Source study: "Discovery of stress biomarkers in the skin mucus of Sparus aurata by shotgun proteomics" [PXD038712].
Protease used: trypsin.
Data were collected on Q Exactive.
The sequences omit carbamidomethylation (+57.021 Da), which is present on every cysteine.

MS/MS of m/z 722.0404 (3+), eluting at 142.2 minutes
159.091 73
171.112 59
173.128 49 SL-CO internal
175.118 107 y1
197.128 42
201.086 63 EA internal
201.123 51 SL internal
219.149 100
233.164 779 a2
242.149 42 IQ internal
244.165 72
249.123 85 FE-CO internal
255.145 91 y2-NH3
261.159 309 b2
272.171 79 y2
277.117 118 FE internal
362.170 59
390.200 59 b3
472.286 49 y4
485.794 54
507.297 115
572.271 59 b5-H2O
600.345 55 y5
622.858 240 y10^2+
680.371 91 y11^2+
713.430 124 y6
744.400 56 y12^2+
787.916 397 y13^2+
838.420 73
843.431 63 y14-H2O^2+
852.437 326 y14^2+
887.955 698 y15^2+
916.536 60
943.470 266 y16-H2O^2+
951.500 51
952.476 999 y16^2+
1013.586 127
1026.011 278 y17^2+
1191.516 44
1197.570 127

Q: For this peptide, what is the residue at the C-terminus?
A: The residue is arginine (R).

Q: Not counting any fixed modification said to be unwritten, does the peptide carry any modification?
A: No, nothing to report.

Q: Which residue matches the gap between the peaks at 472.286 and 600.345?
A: The distance between the peaks is 128.059, which fits the residue mass of glutamine (Q), 128.059.

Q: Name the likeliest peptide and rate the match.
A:
- LFEAESQDLFRDIQSLPR (prob. 99%)

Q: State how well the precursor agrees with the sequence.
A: Against the calculated m/z of 722.0393, the error is +1.5 ppm.

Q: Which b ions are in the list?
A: b2 and b3.

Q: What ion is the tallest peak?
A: m/z 952.476 is labelled y16^2+, which refers to the last 16 residues (EAESQDLFRDIQSLPR), charge 2+.